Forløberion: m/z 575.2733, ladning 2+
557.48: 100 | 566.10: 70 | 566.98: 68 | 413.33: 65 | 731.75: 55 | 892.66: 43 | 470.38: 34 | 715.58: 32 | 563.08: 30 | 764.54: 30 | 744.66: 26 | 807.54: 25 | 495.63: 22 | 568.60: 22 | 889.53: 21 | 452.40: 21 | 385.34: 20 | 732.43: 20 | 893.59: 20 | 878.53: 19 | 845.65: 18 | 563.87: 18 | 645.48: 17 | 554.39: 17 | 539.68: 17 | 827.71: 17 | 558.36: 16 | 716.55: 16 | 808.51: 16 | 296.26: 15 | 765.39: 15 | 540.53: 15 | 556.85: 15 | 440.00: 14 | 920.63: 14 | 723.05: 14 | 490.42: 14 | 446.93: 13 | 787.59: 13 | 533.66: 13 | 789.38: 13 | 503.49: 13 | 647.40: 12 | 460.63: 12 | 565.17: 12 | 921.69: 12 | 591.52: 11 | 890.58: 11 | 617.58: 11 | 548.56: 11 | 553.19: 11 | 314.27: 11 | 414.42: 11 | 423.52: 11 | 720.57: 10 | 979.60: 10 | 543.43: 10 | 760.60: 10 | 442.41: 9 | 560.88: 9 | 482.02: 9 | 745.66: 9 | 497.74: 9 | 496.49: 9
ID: AWQNM[Oxidation]IENK - highly likely
Molecular formula: C49H76N14O16S
Cleavages seen: 5 of 8
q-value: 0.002
Neutral mass: 1148.532 Da
Peak annotations: 503.49 [y4], 566.10 [parent-H2O++], 647.40 [b5], 760.60 [b6], 764.54 [y6], 765.39 [y6 M+1], 889.53 [b7], 890.58 [b7 M+1], 892.66 [y7], 893.59 [y7 M+1]

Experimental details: The origin of the sample is Selaginella moellendorffii. Protease used: trypsin. Note that the instrument was Orbitrap Fusion Lumos. Fragments were measured at unit resolution, so match them within 0.5 m/z.